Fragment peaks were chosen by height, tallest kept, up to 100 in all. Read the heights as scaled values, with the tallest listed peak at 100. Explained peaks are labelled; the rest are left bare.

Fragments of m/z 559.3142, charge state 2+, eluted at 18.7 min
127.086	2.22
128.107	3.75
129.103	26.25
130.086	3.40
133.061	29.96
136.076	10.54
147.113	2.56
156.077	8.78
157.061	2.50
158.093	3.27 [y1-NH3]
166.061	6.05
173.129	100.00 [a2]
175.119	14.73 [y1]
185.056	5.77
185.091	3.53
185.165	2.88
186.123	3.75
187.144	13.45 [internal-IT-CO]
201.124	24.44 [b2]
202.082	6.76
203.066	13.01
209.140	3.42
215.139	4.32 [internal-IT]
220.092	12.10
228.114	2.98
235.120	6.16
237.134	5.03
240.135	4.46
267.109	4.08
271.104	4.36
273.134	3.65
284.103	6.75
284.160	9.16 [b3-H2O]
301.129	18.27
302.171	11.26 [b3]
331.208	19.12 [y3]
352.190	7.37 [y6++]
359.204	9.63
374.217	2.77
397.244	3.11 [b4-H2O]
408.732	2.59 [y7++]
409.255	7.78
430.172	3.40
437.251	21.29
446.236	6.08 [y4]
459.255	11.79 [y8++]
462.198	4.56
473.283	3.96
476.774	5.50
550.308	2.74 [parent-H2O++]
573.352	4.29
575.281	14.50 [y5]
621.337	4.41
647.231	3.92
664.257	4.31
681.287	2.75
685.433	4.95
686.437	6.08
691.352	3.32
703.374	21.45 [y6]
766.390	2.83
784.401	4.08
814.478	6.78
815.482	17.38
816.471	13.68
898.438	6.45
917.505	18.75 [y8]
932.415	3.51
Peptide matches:
1) SITLKEDGVR	very strong, 99%
Mods: none
Elemental formula: C47H84N14O17
Precursor error: -0.0 ppm
Cleavages seen: 7 of 9
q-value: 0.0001
Protein: Solute carrier family 25 member 3 (Slc25a3, Q8VEM8)
Protein positions: 103-112
Neutral mass: 1116.614 Da
Cleavage: one end was not made by the enzyme
Order taken from the database: S1-I2, G8-V9

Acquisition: The specimen is from Mus musculus. Experimental condition: material: kidney mitochondrial membranes; genotype: Ndufs4 knockout (-/-); health: Leigh syndrome model; time: age 4-5 weeks. Proteolysis was carried out with trypsin. The measurements used Q Exactive HF as the mass spectrometer and HCD for fragmentation.